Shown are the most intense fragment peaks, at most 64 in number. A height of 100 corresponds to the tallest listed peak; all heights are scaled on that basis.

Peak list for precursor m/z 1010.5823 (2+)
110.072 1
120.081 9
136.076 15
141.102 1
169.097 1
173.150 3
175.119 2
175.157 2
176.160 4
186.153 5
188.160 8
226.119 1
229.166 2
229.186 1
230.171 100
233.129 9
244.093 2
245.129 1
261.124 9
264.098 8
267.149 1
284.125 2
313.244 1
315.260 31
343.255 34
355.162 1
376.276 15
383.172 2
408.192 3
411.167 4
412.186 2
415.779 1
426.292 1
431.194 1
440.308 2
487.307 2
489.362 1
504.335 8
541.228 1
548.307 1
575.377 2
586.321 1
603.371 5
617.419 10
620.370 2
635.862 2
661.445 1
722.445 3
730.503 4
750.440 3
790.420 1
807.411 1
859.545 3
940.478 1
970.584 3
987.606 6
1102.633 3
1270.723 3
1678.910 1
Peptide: (tmt)-IPYFPAN(deam)QEILQK(tmt) [secure]
Elemental formula: C90[13C]8H152N18[15N]2O25; Calculated mass: 2019.1447 Da; Precursor error: +2.7 ppm; Bond coverage: 11 of 12; Protein: Adenylosuccinate synthetase isozyme 1 (Adss1, P28650); Residues: 386-398; Protein's organism: Mus musculus; Precursor neutral mass: 2019.150 Da; Stretches of unproven order: P5-A6
What each peak is: y1 (376.276), y2 (504.335), y3 (617.419), y4 (730.503), y5 (859.545), y6 (987.606), y7 (1102.633), y9 (1270.723), y9++ (635.862), b1 (343.255), b2 (440.308), b3 (603.371), b4 (750.440), y2-NH3 (487.307), y6-NH3 (970.584), a1 (315.260), a3 (575.377), a4 (722.445), int. PA-CO (141.102), int. PA (169.097), int. PY-CO (233.129), int. N(deam)Q (244.093), int. FP (245.129), int. PY (261.124), int. PAN(deam) (284.125), int. PYF (408.192), int. PAN(deam)Q (412.186), int. FPAN(deam) (431.194), int. PAN(deam)QE (541.228), F immonium (120.081), Y immonium (136.076), intact tag (230.171)

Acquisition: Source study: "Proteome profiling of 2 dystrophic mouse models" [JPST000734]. The sample comes from Mus musculus. Sample details: strain: C57BL/6 background; material: tibialis anterior muscle; health: mixed: healthy and Duchenne muscular dystrophy models; multiplexed genotypes: wild type, mdx, mdx52 (3 mice each); fraction: IEF fraction 29. The protein sample was treated with trypsin for digestion. Mass spectrometer Q Exactive, fragmentation HCD.